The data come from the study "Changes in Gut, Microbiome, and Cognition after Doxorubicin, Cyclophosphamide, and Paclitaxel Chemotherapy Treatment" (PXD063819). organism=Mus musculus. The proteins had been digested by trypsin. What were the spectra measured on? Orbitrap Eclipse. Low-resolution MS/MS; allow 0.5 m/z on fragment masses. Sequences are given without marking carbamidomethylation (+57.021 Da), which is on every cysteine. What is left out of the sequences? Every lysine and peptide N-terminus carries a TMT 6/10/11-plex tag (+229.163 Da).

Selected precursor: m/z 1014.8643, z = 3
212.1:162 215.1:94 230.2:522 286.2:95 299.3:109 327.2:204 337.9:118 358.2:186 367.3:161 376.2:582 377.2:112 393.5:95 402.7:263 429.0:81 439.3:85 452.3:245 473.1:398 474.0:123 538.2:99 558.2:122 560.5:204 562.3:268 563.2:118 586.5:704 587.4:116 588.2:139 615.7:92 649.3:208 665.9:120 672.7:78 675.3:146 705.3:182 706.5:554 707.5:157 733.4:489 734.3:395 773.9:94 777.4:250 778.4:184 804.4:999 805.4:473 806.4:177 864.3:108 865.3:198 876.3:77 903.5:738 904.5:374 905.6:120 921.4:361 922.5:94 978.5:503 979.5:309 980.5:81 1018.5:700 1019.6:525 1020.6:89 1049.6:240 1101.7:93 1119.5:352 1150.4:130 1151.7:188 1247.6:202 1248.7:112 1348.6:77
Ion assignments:
376.2	y1
562.3	y2
649.3	y3
706.5	y4
777.4	y5
864.3	y6
921.4	y7
978.5	y8
1049.6	y9
1150.4	y10
358.2	b1
473.1	b2
733.4	b4
367.3	b4++
804.4	b5
402.7	b5++
903.5	b6
1018.5	b7
1119.5	b8
1247.6	b9
1348.6	b10
558.2	a3
705.3	a4
377.2	y1 M+1
474.0	b2 M+1
563.2	y2 M+1
707.5	y4 M+1
805.4	b5 M+1
904.5	b6 M+1
922.5	y7 M+1
979.5	y8 M+1
1019.6	b7 M+1
1248.7	b9 M+1
Best candidate: QDLFAVDTQTGSVTSLTAGGSAGSWK 0.99
PTMs: only the fixed ones
Precursor error: -0.0 ppm
Residues whose order the peaks leave open: L3-F4, G11-L16